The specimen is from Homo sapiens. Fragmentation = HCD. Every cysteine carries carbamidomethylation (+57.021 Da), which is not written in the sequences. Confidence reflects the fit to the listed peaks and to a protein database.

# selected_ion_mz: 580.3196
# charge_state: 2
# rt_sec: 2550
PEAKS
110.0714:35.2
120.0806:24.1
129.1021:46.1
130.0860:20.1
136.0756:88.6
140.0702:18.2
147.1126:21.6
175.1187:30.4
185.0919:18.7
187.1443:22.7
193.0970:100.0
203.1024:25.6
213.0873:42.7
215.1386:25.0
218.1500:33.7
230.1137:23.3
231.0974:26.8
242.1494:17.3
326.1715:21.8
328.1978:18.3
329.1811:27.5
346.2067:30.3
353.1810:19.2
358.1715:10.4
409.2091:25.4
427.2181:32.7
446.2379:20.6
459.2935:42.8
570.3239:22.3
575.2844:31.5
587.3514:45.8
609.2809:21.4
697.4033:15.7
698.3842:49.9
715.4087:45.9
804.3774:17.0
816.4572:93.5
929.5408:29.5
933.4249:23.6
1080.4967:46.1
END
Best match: ETLTQQLQAK [99%]
Cleavages seen: 8 of 9
Protein: Prefoldin subunit 2 (PFDN2, Q9UHV9)
Fragment matches:
mz,ion
129.1021,y1-H2O
130.0860,y1-NH3
147.1126,y1
187.1443,internal-TL-CO
203.1024,a2
213.0873,b2-H2O
215.1386,internal-TL
218.1500,y2
230.1137,internal-TQ
231.0974,b2
242.1494,internal-QL
326.1715,b3-H2O
328.1978,y3-H2O
329.1811,y3-NH3
346.2067,y3
358.1715,internal-TQQ
427.2181,b4-H2O
459.2935,y4
570.3239,y5-NH3
587.3514,y5
698.3842,y6-NH3
715.4087,y6
816.4572,y7
929.5408,y8